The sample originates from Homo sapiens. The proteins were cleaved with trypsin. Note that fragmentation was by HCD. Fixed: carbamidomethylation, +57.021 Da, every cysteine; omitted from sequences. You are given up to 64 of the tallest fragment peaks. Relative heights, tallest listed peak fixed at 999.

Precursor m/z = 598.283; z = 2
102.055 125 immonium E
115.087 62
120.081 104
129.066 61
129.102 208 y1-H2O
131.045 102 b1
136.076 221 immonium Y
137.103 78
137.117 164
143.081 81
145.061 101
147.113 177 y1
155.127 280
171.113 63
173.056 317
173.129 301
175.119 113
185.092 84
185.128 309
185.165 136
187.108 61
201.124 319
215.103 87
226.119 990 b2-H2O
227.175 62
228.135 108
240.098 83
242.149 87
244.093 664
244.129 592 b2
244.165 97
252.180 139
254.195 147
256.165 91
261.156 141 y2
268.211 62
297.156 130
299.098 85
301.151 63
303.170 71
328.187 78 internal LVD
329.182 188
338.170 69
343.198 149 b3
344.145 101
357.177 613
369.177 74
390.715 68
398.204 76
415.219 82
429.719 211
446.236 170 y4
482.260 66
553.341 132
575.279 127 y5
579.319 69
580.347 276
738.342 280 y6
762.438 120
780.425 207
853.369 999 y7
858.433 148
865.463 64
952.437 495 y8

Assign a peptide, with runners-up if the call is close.
* [Carbamyl]-SLVDYENANK [secure]